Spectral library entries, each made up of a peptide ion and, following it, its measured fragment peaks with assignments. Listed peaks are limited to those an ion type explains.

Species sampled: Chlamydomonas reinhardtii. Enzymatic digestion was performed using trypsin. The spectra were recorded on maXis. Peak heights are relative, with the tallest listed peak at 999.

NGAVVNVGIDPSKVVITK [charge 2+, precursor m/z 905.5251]
243.108/999 (b3)
248.160/330 (y2)
326.170/133 (internal-IDP)
342.174/652 (b4)
361.251/236 (y3)
412.254/160 (internal-VVNV)
441.244/319 (b5)
460.311/179 (y4)
624.403/233 (internal-PSKVVI)
637.329/164 (b7-NH3)
654.357/143 (b7)
939.491/133 (b10)
1156.715/176 (y11)
1255.771/216 (y12)
Probability: 99%

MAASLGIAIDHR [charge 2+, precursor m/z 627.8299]
175.118/332 (y1)
203.087/247 (b2)
312.177/999 (y2)
361.153/292 (b4)
427.203/182 (y3)
611.320/208 (y5)
724.415/241 (y6)
781.436/716 (y7)
Probability: 99%

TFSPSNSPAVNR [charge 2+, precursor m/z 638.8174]
221.127/410 (a2)
249.125/464 (b2)
272.131/416 (y2-NH3)
289.159/491 (y2)
471.239/967 (y9^2)
556.317/826 (y5)
643.357/999 (y6)
844.437/588 (y8)
941.473/378 (y9)
1028.509/632 (y10)
Probability: 99%